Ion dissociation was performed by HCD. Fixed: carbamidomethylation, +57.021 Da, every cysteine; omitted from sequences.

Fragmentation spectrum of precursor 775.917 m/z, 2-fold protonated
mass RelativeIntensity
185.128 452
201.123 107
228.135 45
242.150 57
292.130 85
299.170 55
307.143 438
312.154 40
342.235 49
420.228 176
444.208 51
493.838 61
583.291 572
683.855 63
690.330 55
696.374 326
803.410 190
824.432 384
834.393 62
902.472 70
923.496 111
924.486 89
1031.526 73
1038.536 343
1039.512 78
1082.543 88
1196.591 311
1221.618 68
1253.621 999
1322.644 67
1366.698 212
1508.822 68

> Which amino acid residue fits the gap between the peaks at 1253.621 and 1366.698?
For a gap of 113.077, the match is leucine or isoleucine (L/I), with residue mass 113.084.

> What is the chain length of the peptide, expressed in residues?
14 residues long.

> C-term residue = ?
It is lysine (K).

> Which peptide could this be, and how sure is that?
LALGGTDVQIYICK
Conf.: confident, 99%

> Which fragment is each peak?
185.13 [b2]; 228.14 [internal VQ]; 242.15 [internal QI]; 299.17 [internal ALGG]; 307.14 [y2]; 420.23 [y3]; 444.21 [internal TDVQ]; 583.29 [y4]; 683.86 [y12^2+]; 696.37 [y5]; 824.43 [y6]; 923.50 [y7]; 1038.54 [y8]; 1196.59 [y10]; 1253.62 [y11]; 1366.70 [y12]

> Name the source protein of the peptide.
Pre-mRNA-processing factor 19 (PRPF19, Q9UMS4), residues 450 to 463.

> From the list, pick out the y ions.
y2, y3, y4, y5, y6, y7, y8, y10, y11 and y12.

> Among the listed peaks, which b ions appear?
b2.